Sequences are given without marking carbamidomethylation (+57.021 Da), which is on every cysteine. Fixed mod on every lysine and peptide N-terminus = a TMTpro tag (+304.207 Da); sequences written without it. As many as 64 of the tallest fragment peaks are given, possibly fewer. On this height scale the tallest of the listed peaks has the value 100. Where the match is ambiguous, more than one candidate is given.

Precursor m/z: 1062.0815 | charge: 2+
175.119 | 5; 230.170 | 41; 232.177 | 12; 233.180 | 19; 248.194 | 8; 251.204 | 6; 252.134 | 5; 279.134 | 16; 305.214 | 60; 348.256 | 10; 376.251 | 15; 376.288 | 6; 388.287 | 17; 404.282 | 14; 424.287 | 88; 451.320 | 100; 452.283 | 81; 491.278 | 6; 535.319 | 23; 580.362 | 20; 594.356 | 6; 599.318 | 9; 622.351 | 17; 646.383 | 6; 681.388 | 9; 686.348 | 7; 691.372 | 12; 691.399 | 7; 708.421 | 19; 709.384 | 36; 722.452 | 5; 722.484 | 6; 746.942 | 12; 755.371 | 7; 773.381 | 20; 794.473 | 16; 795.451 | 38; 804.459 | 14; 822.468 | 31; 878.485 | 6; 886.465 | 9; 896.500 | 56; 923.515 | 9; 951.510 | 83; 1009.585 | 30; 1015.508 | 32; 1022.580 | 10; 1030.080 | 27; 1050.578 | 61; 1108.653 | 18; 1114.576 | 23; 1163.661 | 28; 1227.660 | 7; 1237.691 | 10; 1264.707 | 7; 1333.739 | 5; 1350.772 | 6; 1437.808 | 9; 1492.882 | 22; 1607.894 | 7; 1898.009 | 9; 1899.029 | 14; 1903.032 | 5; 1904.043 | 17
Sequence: FM(+15.99)SSIEVITSQEK [almost certain, 99%]
PTMs: oxidation on M2; Chemical formula: C81[13C]14H157N17[15N]4O30S; Calculated monoisotopic mass: 2122.1477 Da; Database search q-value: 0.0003; Protein match: Sodium/calcium exchanger 1 (Slc8a1, Q01728); Residues: 96-108; Neutral mass: 2122.148 Da; Stretches of unproven order: none
Interpreted peaks: 305.214 intact tag, 424.287 a1, 451.320 y1, 452.283 b1, 535.319 b2-CH4SO, 580.362 y2, 599.318 b2, 622.351 b3-CH4SO, 686.348 b3, 691.399 y3-NH3, 708.421 y3, 709.384 b4-CH4SO, 755.371 b4-H2O, 773.381 b4, 795.451 y4, 822.468 b5-CH4SO, 878.485 y5-H2O, 886.465 b5, 896.500 y5, 951.510 b6-CH4SO, 1009.585 y6, 1015.508 b6, 1030.080 parent-CH4SO^2, 1050.578 b7-CH4SO, 1108.653 y7, 1114.576 b7, 1163.661 b8-CH4SO, 1227.660 b8, 1237.691 y8, 1264.707 b9-CH4SO, 1350.772 y9, 1437.808 y10

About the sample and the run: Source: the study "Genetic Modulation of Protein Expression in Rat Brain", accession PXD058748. The sample analysed here came from Rattus norvegicus. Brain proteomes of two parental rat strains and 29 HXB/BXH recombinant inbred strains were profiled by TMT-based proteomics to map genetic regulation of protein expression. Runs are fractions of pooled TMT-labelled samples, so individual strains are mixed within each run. Sample conditions: material: whole brain. Digestion was done with trypsin. The peptide ions were fragmented by HCD; the mass spectrometer was Orbitrap Fusion.